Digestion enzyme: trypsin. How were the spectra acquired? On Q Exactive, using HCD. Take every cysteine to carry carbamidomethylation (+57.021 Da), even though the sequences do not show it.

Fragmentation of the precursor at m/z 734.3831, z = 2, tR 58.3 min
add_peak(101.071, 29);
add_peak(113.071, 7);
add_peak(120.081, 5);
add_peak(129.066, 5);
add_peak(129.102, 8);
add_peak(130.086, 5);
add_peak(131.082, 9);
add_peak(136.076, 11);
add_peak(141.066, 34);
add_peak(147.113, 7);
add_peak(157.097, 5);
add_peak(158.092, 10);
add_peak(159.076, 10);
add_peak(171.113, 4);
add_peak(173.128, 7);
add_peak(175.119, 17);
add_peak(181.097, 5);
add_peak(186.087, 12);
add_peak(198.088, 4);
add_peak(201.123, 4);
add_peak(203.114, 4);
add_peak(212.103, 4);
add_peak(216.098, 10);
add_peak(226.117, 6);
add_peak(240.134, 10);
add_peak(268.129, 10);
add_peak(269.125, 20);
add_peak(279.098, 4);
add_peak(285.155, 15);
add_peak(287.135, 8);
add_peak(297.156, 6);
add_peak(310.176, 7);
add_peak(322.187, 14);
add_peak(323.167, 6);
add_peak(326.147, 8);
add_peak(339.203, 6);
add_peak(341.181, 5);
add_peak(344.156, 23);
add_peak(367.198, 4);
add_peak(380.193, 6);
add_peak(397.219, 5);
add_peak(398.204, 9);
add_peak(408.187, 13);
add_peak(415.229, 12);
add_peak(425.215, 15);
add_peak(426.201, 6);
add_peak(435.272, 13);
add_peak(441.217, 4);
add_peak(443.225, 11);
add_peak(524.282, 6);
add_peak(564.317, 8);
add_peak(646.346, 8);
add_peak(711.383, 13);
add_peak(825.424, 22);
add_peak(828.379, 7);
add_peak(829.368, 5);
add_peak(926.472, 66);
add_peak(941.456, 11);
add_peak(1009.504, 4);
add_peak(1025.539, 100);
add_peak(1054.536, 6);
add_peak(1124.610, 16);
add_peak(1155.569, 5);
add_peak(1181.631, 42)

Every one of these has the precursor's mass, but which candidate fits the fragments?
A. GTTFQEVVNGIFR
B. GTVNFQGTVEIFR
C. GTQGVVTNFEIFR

Candidate C.

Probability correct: 99%
Assigned peaks: y1 175.12, y2 322.19, y3 435.27, y4 564.32, y5 711.38, y6 825.42, y7 926.47, y8 1025.54, y9 1124.61, y10 1181.63, b2 159.08, b3 287.14, b4 344.16, b5 443.23, y1-NH3 158.09, y11-H2O++ 646.35, b2-H2O 141.07, b3-H2O 269.13, b4-H2O 326.15, b5-H2O 425.22, b5-NH3 426.20, b6-H2O 524.28, a2 131.08, a5 415.23, int GV-CO 129.10, int GV 157.10, int VT-CO 173.13, int QG 186.09, int TN-H2O 198.09, int VT 201.12, int TN 216.10, int QGV 285.16, imm Q 101.07, imm F 120.08